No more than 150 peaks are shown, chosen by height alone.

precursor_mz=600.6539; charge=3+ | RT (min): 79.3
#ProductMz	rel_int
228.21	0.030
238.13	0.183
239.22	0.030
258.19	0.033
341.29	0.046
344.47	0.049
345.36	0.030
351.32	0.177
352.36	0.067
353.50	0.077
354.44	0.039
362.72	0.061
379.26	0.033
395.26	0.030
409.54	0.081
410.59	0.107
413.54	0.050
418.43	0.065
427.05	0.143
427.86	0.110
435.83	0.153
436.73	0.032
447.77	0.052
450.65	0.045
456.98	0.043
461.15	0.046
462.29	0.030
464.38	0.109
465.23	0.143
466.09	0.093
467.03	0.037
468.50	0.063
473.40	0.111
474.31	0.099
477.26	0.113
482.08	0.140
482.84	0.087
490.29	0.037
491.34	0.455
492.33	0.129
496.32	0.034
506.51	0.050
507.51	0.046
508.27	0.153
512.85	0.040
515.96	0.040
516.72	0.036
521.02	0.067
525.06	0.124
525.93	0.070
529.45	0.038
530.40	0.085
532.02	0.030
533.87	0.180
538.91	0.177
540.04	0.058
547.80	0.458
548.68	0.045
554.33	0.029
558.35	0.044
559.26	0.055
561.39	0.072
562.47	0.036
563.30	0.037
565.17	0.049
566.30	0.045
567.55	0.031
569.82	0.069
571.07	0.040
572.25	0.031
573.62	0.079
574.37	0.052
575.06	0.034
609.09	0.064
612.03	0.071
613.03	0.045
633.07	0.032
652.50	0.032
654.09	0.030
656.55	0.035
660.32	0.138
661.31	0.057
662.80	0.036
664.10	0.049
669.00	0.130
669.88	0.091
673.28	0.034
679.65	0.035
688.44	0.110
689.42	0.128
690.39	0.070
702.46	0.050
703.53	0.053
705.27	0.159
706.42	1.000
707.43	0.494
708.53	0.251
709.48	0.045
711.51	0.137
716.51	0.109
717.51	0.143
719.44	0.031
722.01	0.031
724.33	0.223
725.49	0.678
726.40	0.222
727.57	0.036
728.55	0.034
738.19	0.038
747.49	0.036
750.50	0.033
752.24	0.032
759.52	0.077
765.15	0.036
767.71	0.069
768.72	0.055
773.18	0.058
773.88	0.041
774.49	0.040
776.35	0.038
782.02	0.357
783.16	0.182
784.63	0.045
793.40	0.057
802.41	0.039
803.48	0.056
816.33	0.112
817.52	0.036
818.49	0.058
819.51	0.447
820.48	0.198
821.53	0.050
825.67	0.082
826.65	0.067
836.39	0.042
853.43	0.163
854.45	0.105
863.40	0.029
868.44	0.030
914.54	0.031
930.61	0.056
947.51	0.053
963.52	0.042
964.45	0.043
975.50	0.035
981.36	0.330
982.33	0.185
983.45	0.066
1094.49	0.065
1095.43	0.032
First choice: LGHAETDEQLQNIISK(+4.03)
Est. probability: 0.99
Elemental formula: C76H122[2H]4N22O28 | Theoretical neutral mass: 1798.9363 Da | Intensity explained: 48% | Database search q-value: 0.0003 | Source protein: Proteasome adapter and scaffold protein ECM29 (ECPAS, Q5VYK3) | Observed mass: 1798.940 Da | Residues the ladder does not order: L1-A4, T6-D7, Q11-N12
Assigned peaks: [(238.13, "y_2+"), (351.32, "y_3+"), (379.26, "b_4+"), (427.05, "b_8++"), (464.38, "y_4+"), (491.34, "b_9++"), (508.27, "b_5+"), (538.91, "y_9++ or b_10-H2O++"), (547.80, "b_10++"), (669.00, "b_12++"), (688.44, "y_6-H2O+"), (689.42, "y_6-NH3+"), (690.39, "y_6-NH3+ isotope"), (706.42, "y_6+"), (707.43, "y_6+ isotope"), (711.51, "y_12++"), (716.51, "b_13-H2O++"), (724.33, "b_7+"), (725.49, "b_13++"), (782.02, "b_14++"), (819.51, "y_7+"), (820.48, "y_7+ isotope"), (825.67, "b_15++"), (853.43, "b_8+"), (854.45, "b_8+ isotope"), (947.51, "y_8+"), (981.36, "b_9+"), (982.33, "b_9+ isotope"), (1094.49, "b_10+"), (1095.43, "b_10+ isotope")]

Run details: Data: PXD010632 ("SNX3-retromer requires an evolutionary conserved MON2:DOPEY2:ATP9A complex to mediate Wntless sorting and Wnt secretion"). The specimen is from Homo sapiens. Experimental condition: strain: RPE-1; material: cell lysate; extract: GFP nanotrap immunoprecipitation; silac channels: GFP (light), GFP-SNX3 (medium), GFP-SNX12 (heavy). The peptides come from proteins digested with trypsin. The fragmentation method was CID, and the measurements were made on LTQ Orbitrap Velos. Low-resolution MS/MS; allow 0.5 m/z on fragment masses.